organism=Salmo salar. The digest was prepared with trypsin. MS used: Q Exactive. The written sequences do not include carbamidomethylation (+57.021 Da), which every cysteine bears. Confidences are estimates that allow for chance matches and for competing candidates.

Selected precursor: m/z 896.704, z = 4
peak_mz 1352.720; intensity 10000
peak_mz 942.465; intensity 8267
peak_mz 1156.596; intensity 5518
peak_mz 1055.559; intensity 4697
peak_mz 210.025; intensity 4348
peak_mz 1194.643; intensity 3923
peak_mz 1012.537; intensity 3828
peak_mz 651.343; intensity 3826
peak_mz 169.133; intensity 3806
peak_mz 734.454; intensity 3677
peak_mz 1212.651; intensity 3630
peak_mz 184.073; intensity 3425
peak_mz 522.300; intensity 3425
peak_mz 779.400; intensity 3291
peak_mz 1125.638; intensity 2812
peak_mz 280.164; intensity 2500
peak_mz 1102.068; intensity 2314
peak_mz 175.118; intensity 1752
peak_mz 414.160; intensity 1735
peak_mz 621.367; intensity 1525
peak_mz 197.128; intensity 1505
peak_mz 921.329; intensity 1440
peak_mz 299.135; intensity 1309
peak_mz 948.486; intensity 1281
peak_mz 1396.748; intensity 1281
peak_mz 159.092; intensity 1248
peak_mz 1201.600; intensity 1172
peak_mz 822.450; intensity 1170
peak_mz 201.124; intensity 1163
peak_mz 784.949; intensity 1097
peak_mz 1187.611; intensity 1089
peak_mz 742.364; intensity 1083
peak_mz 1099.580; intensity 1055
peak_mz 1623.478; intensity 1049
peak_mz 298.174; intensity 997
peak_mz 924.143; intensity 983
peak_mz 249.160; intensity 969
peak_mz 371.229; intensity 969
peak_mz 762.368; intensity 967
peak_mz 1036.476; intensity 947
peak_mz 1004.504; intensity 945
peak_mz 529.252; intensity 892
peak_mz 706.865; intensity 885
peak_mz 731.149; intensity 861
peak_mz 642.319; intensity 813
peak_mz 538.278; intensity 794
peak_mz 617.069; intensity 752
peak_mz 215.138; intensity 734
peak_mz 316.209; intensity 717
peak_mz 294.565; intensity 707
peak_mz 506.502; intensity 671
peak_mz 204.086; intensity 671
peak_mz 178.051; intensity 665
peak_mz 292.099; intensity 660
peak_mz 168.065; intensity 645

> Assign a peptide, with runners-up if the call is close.
GSLIIHIYDLSPSPNSDYCVPVTLYQEFTVR (prob. 0.99)

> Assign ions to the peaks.
int. VP-CO (169.133); y1 (175.118); int. VP (197.128); int. SL (201.124); int. TL (215.138); int. LSP-H2O (280.164); int. LSP (298.174); int. SPN (299.135); b4 (371.229); int. PNSD (414.160); y4 (522.300); b6 (621.367); y5 (651.343); b7 (734.454); y6-NH3 (762.368); y6 (779.400); y7 (942.465); b9 (1012.537); y8 (1055.559); b10 (1125.638); y9 (1156.596); b11-H2O (1194.643); b11 (1212.651); y11 (1352.720); b13 (1396.748)

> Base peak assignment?
Assignment for m/z 1352.720: y11, i.e. the last 11 residues (PVTLYQEFTVR), charge 1+.